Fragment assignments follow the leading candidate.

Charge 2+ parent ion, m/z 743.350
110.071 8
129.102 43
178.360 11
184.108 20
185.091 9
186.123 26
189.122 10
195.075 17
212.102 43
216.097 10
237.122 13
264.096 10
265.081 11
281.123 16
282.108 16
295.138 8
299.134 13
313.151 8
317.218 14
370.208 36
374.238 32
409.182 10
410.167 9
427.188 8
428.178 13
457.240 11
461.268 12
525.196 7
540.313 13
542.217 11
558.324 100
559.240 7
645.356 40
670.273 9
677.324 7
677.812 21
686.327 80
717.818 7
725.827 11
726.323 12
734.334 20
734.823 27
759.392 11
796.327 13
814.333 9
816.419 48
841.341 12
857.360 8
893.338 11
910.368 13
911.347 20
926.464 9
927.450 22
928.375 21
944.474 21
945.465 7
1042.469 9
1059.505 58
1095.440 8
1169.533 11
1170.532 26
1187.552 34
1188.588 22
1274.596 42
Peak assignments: a(2)+ at 184.108; internal PS at 185.091; internal GK at 186.123; y(2)+ at 189.122; b(2)-NH3+ at 195.075; b(2)+ at 212.102; internal SQ at 216.097; b(3)-H2O+ at 281.123; b(3)-NH3+ at 282.108; internal PSQ-H2O at 295.138; b(3)+ at 299.134; internal PSQ at 313.151; y(3)+ at 317.218; internal PSGK at 370.208; y(4)+ at 374.238; b(4)-H2O+ at 409.182; b(4)-NH3+ at 410.167; b(4)+ at 427.188; internal PSQD at 428.178; y(5)+ at 461.268; b(5)-NH3+ at 525.196; y(6)-H2O+ at 540.313; b(5)+ at 542.217; y(6)+ at 558.324; y(7)+ at 645.356; b(6)+ at 670.273; y(14)-H2O++ at 677.324; y(14)++ at 686.327; precursor-H2O++ at 734.334; y(8)+ at 759.392; y(9)+ at 816.419; b(8)+ at 841.341; b(9)-H2O+ at 910.368; b(9)-NH3+ at 911.347; y(10)-H2O+ at 926.464; y(10)-NH3+ at 927.450; b(9)+ at 928.375; y(10)+ at 944.474; y(11)-NH3+ at 1042.469; y(11)+ at 1059.505; b(11)-NH3+ at 1095.440; y(12)-NH3+ at 1170.532; y(12)+ at 1187.552; y(13)+ at 1274.596
Best candidate: NPSQDQGNSPSGKGL
Estimated confidence: 50%
Other possibilities: NPSQDQGNSPSGKGI (50%)
The I/L forms fit the peaks equally well.

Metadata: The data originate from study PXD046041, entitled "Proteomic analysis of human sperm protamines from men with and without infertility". Biological source: Homo sapiens. Digestion of the proteins employed chymotrypsin. The mass spectrometer used for acquisition was Orbitrap Fusion Lumos.